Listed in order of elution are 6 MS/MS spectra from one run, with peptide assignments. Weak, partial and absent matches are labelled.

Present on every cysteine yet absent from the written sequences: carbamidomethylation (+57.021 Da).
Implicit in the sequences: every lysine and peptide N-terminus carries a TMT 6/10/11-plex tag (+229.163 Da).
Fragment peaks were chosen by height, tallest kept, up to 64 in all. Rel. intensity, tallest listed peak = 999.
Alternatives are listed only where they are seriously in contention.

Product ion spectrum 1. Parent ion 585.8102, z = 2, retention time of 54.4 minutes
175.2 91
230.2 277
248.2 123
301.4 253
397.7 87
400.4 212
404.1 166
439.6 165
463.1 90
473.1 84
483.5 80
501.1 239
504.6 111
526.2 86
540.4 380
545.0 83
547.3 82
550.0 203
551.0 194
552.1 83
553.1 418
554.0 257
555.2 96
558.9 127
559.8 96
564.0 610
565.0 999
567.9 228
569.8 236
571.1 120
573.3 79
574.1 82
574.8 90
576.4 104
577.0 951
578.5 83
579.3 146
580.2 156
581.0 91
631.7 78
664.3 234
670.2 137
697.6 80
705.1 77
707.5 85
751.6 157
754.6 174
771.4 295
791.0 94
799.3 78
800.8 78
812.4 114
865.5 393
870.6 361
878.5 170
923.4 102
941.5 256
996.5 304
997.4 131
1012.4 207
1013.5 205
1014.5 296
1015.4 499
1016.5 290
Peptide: AVTYSNMR 99%
PTMs: only the fixed ones
Calculated mass: 1169.6066 Da
Precursor mass error: -0.6 ppm
Share of listed intensity explained: 27%
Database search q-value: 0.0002
Source protein: Archease domain-containing protein (PAPYR_1061, A0ABQ8UVE3)
Position in protein: 174-181
Peaks accounted for:
175.2 91 y1
230.2 277 ?
248.2 123 ?
301.4 253 b1
397.7 87 ?
400.4 212 b2
404.1 166 ?
439.6 165 ?
463.1 90 ?
473.1 84 ?
483.5 80 ?
501.1 239 ?
504.6 111 ?
526.2 86 ?
540.4 380 ?
545.0 83 ?
547.3 82 ?
550.0 203 ?
551.0 194 ?
552.1 83 ?
553.1 418 ?
554.0 257 ?
555.2 96 ?
558.9 127 ?
559.8 96 ?
564.0 610 ?
565.0 999 ?
567.9 228 ?
569.8 236 ?
571.1 120 ?
573.3 79 ?
574.1 82 ?
574.8 90 ?
576.4 104 ?
577.0 951 prec-H2O^2+
578.5 83 ?
579.3 146 ?
580.2 156 ?
581.0 91 ?
631.7 78 ?
664.3 234 b4
670.2 137 y5
697.6 80 ?
705.1 77 ?
707.5 85 ?
751.6 157 b5
754.6 174 ?
771.4 295 y6
791.0 94 ?
799.3 78 ?
800.8 78 ?
812.4 114 ?
865.5 393 b6
870.6 361 y7
878.5 170 ?
923.4 102 ?
941.5 256 ?
996.5 304 b7
997.4 131 b7 isotope
1012.4 207 ?
1013.5 205 ?
1014.5 296 ?
1015.4 499 ?
1016.5 290 ?

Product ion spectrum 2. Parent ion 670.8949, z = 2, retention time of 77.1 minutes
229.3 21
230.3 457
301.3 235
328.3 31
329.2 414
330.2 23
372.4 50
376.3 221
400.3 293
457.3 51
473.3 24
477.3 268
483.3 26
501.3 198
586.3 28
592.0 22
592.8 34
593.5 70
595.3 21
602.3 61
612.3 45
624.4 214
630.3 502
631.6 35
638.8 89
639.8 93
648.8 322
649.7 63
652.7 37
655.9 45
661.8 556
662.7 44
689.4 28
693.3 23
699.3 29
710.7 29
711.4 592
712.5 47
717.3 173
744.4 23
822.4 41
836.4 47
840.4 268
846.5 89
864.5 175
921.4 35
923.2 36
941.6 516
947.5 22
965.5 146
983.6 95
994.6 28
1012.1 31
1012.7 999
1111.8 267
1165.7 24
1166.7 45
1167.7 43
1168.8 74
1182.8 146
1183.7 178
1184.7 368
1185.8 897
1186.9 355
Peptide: VATESFTK 99%
PTMs: only the fixed ones
Calculated mass: 1339.7753 Da
Precursor mass error: -0.0 ppm
Share of listed intensity explained: 60%
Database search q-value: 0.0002
Source protein: ubiquitinyl hydrolase 1 (PAPYR_3697, A0ABQ8UU85)
Position in protein: 289-296
Peaks accounted for:
229.3 21 ?
230.3 457 ?
301.3 235 a1
328.3 31 ?
329.2 414 b1
330.2 23 ?
372.4 50 a2
376.3 221 y1
400.3 293 b2
457.3 51 ?
473.3 24 a3
477.3 268 y2
483.3 26 b3-H2O
501.3 198 b3
586.3 28 ?
592.0 22 ?
592.8 34 ?
593.5 70 ?
595.3 21 ?
602.3 61 a4
612.3 45 b4-H2O
624.4 214 y3
630.3 502 b4
631.6 35 ?
638.8 89 ?
639.8 93 ?
648.8 322 ?
649.7 63 ?
652.7 37 ?
655.9 45 ?
661.8 556 prec-H2O^2+
662.7 44 ?
689.4 28 a5
693.3 23 ?
699.3 29 b5-H2O
710.7 29 ?
711.4 592 y4
712.5 47 y4 isotope
717.3 173 b5
744.4 23 ?
822.4 41 y5-H2O
836.4 47 ?
840.4 268 y5
846.5 89 b6-H2O
864.5 175 b6
921.4 35 ?
923.2 36 ?
941.6 516 y6
947.5 22 b7-H2O
965.5 146 b7
983.6 95 ?
994.6 28 y7-H2O
1012.1 31 ?
1012.7 999 y7
1111.8 267 ?
1165.7 24 ?
1166.7 45 ?
1167.7 43 ?
1168.8 74 ?
1182.8 146 ?
1183.7 178 ?
1184.7 368 ?
1185.8 897 ?
1186.9 355 ?

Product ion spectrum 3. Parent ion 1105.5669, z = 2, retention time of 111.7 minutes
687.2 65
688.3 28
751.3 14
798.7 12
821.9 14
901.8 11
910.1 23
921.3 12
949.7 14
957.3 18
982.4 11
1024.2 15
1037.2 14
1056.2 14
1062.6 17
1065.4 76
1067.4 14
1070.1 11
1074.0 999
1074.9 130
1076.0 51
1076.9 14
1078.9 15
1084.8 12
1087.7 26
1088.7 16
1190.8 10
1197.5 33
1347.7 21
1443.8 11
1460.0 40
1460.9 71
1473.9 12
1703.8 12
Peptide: M(ox)MQDLGVQIQYNQALGR 65%; alternatively MM(ox)QDLGVQIQYNQALGR 25%
The doubt is over which residue is modified.
Source protein: dihydropyrimidine dehydrogenase (NADP(+)) (PAPYR_2780, A0ABQ8UP25)
Position in protein: 242-258
Peaks accounted for (top candidate):
687.2 65 ?
688.3 28 ?
751.3 14 ?
798.7 12 ?
821.9 14 ?
901.8 11 ?
910.1 23 ?
921.3 12 ?
949.7 14 ?
957.3 18 ?
982.4 11 ?
1024.2 15 ?
1037.2 14 ?
1056.2 14 ?
1062.6 17 ?
1065.4 76 ?
1067.4 14 ?
1070.1 11 ?
1074.0 999 ?
1074.9 130 ?
1076.0 51 ?
1076.9 14 ?
1078.9 15 ?
1084.8 12 ?
1087.7 26 ?
1088.7 16 ?
1190.8 10 ?
1197.5 33 ?
1347.7 21 ?
1443.8 11 ?
1460.0 40 y13
1460.9 71 ?
1473.9 12 ?
1703.8 12 ?

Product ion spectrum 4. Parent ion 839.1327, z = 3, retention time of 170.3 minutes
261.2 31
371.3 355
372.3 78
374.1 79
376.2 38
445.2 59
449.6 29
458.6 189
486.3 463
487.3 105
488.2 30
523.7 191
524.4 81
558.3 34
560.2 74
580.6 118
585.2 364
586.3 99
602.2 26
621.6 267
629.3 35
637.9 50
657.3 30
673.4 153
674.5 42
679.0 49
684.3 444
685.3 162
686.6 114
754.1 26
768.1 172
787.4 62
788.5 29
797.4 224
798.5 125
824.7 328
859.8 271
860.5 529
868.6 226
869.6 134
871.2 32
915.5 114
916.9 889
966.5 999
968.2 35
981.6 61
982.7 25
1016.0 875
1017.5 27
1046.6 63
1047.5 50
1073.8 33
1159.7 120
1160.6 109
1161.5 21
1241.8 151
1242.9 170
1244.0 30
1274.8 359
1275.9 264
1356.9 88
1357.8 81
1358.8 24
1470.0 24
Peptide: TQTLNQMLDPYLAIVVDPVR 99%
PTMs: only the fixed ones
Calculated mass: 2514.3719 Da
Precursor mass error: +1.7 ppm
Share of listed intensity explained: 83%
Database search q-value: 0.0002
Source protein: COP9 signalosome complex subunit 5 (PAPYR_10535, A0ABQ8U5U2)
Position in protein: 139-158
Peaks accounted for:
261.2 31 ?
371.3 355 y3
372.3 78 y3 isotope
374.1 79 ?
376.2 38 ?
445.2 59 ?
449.6 29 ?
458.6 189 b6^2+
486.3 463 y4
487.3 105 y4 isotope
488.2 30 ?
523.7 191 ?
524.4 81 ?
558.3 34 ?
560.2 74 b3
580.6 118 b8^2+
585.2 364 y5
586.3 99 y5 isotope
602.2 26 ?
621.6 267 y11^2+
629.3 35 ?
637.9 50 ?
657.3 30 ?
673.4 153 b4
674.5 42 b4 isotope
679.0 49 y12^2+
684.3 444 y6
685.3 162 y6 isotope
686.6 114 ?
754.1 26 ?
768.1 172 b11^2+
787.4 62 b5
788.5 29 b5 isotope
797.4 224 y7
798.5 125 y7 isotope
824.7 328 b12^2+
859.8 271 b13^2+
860.5 529 ?
868.6 226 y8
869.6 134 y8 isotope
871.2 32 ?
915.5 114 b6
916.9 889 b14^2+
966.5 999 b15^2+
968.2 35 ?
981.6 61 y9
982.7 25 y9 isotope
1016.0 875 b16^2+
1017.5 27 ?
1046.6 63 b7
1047.5 50 b7 isotope
1073.8 33 ?
1159.7 120 b8
1160.6 109 b8 isotope
1161.5 21 ?
1241.8 151 y11
1242.9 170 ?
1244.0 30 ?
1274.8 359 b9
1275.9 264 b9 isotope
1356.9 88 y12
1357.8 81 y12 isotope
1358.8 24 ?
1470.0 24 y13

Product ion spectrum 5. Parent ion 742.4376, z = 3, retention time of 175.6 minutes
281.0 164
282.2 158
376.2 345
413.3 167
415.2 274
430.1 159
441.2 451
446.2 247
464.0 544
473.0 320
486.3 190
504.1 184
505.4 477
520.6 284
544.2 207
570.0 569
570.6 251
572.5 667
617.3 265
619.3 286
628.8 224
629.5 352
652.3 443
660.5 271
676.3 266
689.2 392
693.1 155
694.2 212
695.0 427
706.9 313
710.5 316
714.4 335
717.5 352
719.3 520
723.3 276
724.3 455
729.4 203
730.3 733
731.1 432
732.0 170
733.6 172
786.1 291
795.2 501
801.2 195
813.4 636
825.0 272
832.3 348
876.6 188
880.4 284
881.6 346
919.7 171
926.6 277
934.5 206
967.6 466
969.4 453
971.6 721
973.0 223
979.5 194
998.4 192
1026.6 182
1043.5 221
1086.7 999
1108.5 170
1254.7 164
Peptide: LEEIVLNVDPITTLSALR 90%
PTMs: only the fixed ones
Calculated mass: 2224.2881 Da
Precursor mass error: +1.3 ppm
Share of listed intensity explained: 28%
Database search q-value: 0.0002
Source protein: F-box domain-containing protein (PAPYR_5923, A0ABQ8UNR9)
Position in protein: 276-293
Peaks accounted for:
281.0 164 ?
282.2 158 ?
376.2 345 ?
413.3 167 ?
415.2 274 ?
430.1 159 ?
441.2 451 ?
446.2 247 y4
464.0 544 ?
473.0 320 ?
486.3 190 y9^2+
504.1 184 ?
505.4 477 ?
520.6 284 ?
544.2 207 y10^2+
570.0 569 ?
570.6 251 ?
572.5 667 ?
617.3 265 ?
619.3 286 ?
628.8 224 ?
629.5 352 ?
652.3 443 ?
660.5 271 y6
676.3 266 b10^2+
689.2 392 ?
693.1 155 ?
694.2 212 ?
695.0 427 ?
706.9 313 y13^2+
710.5 316 ?
714.4 335 b4
717.5 352 ?
719.3 520 ?
723.3 276 ?
724.3 455 ?
729.4 203 ?
730.3 733 ?
731.1 432 ?
732.0 170 ?
733.6 172 ?
786.1 291 ?
795.2 501 ?
801.2 195 ?
813.4 636 b5 or y15^2+
825.0 272 b13-H2O^2+
832.3 348 ?
876.6 188 ?
880.4 284 ?
881.6 346 b14-H2O^2+
919.7 171 ?
926.6 277 b6
934.5 206 b15^2+
967.6 466 ?
969.4 453 b16^2+
971.6 721 y9
973.0 223 ?
979.5 194 ?
998.4 192 ?
1026.6 182 ?
1043.5 221 ?
1086.7 999 y10
1108.5 170 ?
1254.7 164 b9

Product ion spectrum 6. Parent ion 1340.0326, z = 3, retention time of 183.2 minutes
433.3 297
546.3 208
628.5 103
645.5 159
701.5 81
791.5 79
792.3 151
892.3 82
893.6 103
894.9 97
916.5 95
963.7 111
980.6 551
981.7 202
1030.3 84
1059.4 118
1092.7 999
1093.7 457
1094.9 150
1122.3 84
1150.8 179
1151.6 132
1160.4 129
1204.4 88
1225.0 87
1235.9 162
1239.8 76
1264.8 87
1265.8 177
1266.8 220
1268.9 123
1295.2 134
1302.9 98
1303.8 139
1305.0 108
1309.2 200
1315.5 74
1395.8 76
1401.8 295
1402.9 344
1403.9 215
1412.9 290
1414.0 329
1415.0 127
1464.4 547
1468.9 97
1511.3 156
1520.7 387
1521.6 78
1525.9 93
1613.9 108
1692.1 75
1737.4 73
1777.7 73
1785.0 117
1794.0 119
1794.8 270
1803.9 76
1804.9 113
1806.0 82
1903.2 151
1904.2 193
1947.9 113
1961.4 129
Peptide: GILDYTAEPIVSSDIVGCQASSIFDGLSTM(ox)VIGK 99%
PTMs: oxidation on M30
Calculated mass: 4017.0732 Da
Precursor mass error: +0.7 ppm
Share of listed intensity explained: 46%
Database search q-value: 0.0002
Source protein: Glyceraldehyde-3-phosphate dehydrogenase (GAPDH3, A0SNX1)
Position in protein: 286-319
Peaks accounted for:
433.3 297 y2
546.3 208 y3
628.5 103 b4 or y4-NH3
645.5 159 y4
701.5 81 ?
791.5 79 b5
792.3 151 ?
892.3 82 ?
893.6 103 y6
894.9 97 ?
916.5 95 ?
963.7 111 b7
980.6 551 y7
981.7 202 y7 isotope
1030.3 84 y17^2+
1059.4 118 ?
1092.7 999 b8
1093.7 457 ?
1094.9 150 ?
1122.3 84 ?
1150.8 179 y9
1151.6 132 ?
1160.4 129 b20^2+
1204.4 88 ?
1225.0 87 ?
1235.9 162 ?
1239.8 76 ?
1264.8 87 ?
1265.8 177 y10 or y22^2+
1266.8 220 ?
1268.9 123 ?
1295.2 134 ?
1302.9 98 b10
1303.8 139 b23^2+
1305.0 108 ?
1309.2 200 y23^2+
1315.5 74 ?
1395.8 76 y11-NH3
1401.8 295 b11
1402.9 344 ?
1403.9 215 ?
1412.9 290 y11
1414.0 329 ?
1415.0 127 ?
1464.4 547 ?
1468.9 97 ?
1511.3 156 ?
1520.7 387 ?
1521.6 78 ?
1525.9 93 y12
1613.9 108 b29^2+
1692.1 75 ?
1737.4 73 b31^2+
1777.7 73 ?
1785.0 117 ?
1794.0 119 ?
1794.8 270 ?
1803.9 76 b15
1804.9 113 ?
1806.0 82 ?
1903.2 151 b16
1904.2 193 b16 isotope
1947.9 113 ?
1961.4 129 ?

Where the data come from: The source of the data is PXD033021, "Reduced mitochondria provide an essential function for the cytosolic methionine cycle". The material is from Paratrimastix pyriformis. Experimental condition: material: cells; tmt channels: differential centrifugation subcellular fractions (LOPIT). enzyme=trypsin. Which instrument and fragmentation? Orbitrap Fusion and CID. Fragments were measured at unit resolution, so match them within 0.5 m/z.